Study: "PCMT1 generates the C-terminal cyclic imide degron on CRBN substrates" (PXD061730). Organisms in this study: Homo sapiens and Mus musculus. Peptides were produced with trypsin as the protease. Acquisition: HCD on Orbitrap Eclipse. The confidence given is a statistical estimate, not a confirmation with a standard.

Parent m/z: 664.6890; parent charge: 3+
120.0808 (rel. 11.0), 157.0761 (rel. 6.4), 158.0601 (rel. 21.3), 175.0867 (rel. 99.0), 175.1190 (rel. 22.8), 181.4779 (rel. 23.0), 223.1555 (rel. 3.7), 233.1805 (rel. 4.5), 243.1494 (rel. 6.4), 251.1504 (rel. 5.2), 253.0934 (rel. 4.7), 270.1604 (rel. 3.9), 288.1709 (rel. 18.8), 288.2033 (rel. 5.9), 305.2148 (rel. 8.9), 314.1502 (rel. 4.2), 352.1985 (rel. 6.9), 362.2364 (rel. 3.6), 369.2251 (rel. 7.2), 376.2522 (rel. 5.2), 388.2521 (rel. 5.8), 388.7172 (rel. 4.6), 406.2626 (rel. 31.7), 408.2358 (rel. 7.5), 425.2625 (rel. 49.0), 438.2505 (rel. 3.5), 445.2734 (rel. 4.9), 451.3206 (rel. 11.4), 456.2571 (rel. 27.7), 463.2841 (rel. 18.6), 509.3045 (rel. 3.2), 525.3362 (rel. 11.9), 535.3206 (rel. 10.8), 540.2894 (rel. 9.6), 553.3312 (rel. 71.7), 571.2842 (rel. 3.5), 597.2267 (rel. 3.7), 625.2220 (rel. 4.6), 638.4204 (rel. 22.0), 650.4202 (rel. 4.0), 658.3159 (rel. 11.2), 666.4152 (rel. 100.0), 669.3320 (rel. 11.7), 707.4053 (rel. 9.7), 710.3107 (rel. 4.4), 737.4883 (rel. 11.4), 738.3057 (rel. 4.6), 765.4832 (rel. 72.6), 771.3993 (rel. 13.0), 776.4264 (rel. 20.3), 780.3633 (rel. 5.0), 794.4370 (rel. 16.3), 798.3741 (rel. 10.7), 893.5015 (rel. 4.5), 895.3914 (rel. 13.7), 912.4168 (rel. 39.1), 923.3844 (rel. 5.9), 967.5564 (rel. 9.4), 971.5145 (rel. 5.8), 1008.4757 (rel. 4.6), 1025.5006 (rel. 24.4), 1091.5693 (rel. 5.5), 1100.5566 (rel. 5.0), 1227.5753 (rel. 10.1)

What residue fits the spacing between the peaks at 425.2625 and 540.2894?
Taking the difference yields 115.0269, in agreement with aspartate (D), residue mass 115.0269.

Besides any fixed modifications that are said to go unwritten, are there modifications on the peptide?
Yes. What should be reported: a TMTpro tag on the N-terminus and oxidation on W5.

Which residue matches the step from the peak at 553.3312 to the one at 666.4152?
It works out to 113.0840, which fits leucine or isoleucine (L/I) (residue mass 113.0841).

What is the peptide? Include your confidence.
[TMTpro]-TFLVW[Oxidation]INEEDHLR [strong, 90%]

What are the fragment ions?
120.0808  Imm-F
175.1190  y1
223.1555  internal HL-CO
251.1504  internal HL
253.0934  internal DH
288.2033  y2
305.2148  intact tag
406.2626  b1
408.2358  y3-NH3
425.2625  y3
525.3362  a2
535.3206  b2-H2O
540.2894  y4
553.3312  b2
638.4204  a3
666.4152  b3
669.3320  y5
737.4883  a4
765.4832  b4
780.3633  y6-H2O
798.3741  y6
895.3914  y7-NH3
912.4168  y7
967.5564  b5
1008.4757  y8-NH3
1025.5006  y8
1227.5753  y9

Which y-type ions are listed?
y1, y2, y3, y4, y5, y6, y7, y8 and y9.

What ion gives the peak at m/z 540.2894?
The peak at m/z 540.2894 belongs to y4, i.e. the last 4 residues (DHLR), charge 1+.

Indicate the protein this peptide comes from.
Creatine kinase B-type (Ckb, Q04447, Mus musculus), residues 224 to 236.

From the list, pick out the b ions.
b1, b2, b3, b4 and b5.